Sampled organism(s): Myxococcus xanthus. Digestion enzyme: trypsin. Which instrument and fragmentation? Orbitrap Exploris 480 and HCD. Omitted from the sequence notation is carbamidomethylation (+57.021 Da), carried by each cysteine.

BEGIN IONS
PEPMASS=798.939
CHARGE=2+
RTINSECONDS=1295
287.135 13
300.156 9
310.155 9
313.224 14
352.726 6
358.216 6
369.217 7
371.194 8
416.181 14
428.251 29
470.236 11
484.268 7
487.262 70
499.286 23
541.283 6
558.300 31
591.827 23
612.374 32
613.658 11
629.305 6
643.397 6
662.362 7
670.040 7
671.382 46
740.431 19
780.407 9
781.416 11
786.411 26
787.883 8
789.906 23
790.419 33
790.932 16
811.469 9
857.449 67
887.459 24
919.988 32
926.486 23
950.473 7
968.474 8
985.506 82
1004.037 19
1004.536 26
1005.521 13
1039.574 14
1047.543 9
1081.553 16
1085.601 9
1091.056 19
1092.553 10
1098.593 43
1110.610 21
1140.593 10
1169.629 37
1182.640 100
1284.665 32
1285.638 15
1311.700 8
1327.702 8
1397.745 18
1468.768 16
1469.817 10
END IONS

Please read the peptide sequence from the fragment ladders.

The precursor ion at m/z 798.939 carries charge 2+, so its neutral mass is 1595.863 Da.

Stepping through the y ions from the C-terminus, beginning from water plus a proton (19.018):
y ion 487.262: +468.244 = a gap (residues unknown)
y ion 558.300: +71.038 = A
y ion 671.382: +113.082 = L/I
y ion 786.411: +115.029 = D
y ion 857.449: +71.038 = A
y ion 985.506: +128.057 = Q
y ion 1098.593: +113.087 = L/I
y ion 1169.629: +71.036 = A
y ion 1284.665: +115.036 = D
y ion 1397.745: +113.080 = L/I
y ion 1468.768: +71.023 = A
Final y -> MH+: 128.10 = K

Series: b; read from: N-terminus; start: a proton (1.007):
b ion 313.224: +312.217 = perhaps R + R
b ion 428.251: +115.027 = D
b ion 499.286: +71.035 = A
b ion 612.374: +113.088 = L/I
b ion 740.431: +128.057 = Q
b ion 811.469: +71.038 = A
b ion 926.486: +115.017 = D
b ion 1039.574: +113.088 = L/I
b ion 1110.610: +71.036 = A
Interval from the last b ion to the full peptide (MH+ less H2O): 468.25 = a gap (residues unknown)

Reading, N- to C-terminus: KALDALQADLA<468.244> (unresolved stretches are given as masses). Read L as L or I.

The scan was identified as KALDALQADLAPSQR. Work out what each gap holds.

468.244 Da is PSQR, whose residues add up to 468.244.
Its calculated mass is 1595.863 Da, and the precursor gives 1595.863.

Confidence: high
Peak identities: 300.156 internal ALD, 313.224 b3, 371.194 internal ALDA, 428.251 b4, 470.236 y4-NH3, 487.262 y4, 499.286 b5, 558.300 y5, 612.374 b6, 671.382 y6, 740.431 b7, 786.411 y7, 790.419 p-NH3^2+, 811.469 b8, 857.449 y8, 926.486 b9, 968.474 y9-NH3, 985.506 y9, 1039.574 b10, 1098.593 y10, 1110.610 b11, 1169.629 y11, 1284.665 y12, 1397.745 y13, 1468.768 y14